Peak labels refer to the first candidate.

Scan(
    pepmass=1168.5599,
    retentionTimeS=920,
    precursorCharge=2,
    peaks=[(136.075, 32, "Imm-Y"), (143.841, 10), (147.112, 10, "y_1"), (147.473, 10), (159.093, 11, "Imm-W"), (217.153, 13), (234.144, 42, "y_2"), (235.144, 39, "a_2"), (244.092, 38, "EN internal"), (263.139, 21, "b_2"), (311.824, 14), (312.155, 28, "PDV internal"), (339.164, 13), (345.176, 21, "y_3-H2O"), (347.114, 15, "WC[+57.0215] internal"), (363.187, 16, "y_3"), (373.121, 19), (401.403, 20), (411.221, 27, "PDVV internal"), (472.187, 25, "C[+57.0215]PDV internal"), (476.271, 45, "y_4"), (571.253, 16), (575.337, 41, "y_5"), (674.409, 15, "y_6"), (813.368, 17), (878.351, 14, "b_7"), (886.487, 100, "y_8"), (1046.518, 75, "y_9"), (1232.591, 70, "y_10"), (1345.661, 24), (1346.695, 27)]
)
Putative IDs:
1. VYENEDQLLWC[+57.0215]PDVVLESK	99%
Elemental formula: C104H158N24O35S
Precursor mass error: +0.4 ppm
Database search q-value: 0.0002
Order taken from the database: V1-Y2, E3-Q7, P12-D13

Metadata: The digest was prepared with trypsin. The instrument used was Orbitrap Fusion Lumos.